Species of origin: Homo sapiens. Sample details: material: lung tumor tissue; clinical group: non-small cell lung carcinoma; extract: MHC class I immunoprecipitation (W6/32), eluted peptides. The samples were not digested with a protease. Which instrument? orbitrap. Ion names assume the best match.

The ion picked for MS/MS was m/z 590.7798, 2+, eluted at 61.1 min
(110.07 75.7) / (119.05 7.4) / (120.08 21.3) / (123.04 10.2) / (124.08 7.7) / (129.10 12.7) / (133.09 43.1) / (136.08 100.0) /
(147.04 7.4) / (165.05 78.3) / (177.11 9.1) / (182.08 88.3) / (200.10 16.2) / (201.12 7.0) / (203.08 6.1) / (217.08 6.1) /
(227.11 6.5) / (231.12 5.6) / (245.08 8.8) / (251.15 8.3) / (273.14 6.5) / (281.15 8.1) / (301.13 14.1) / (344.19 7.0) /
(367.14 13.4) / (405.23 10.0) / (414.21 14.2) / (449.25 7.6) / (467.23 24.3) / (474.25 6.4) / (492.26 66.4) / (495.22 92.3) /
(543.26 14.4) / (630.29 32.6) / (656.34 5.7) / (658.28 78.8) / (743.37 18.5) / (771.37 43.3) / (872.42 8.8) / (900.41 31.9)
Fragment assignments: y1 +Y 182.08, y2 +V 281.15, b2 +DE 245.08, b4 +LH 495.22, b5 +Y 658.28, b6 +L 771.37, b7 +E 900.41, a2 217.08, a4 467.23, a5 630.29, a6 743.37, a7 872.42, internal-LH 251.15, internal-HY-28 273.14, internal-HY 301.13, internal-LHY 414.21, internal-ELHY 543.26, imm(H) 110.07, imm(Y) 136.08
Sequences that fit: {"DELHYLEVY": "very strong"}
Molecular formula: C55H77N11O18
Precursor error: +0.2 ppm
Matched intensity: 66%
Bonds covered: 6 of 8
Taxon: Homo sapiens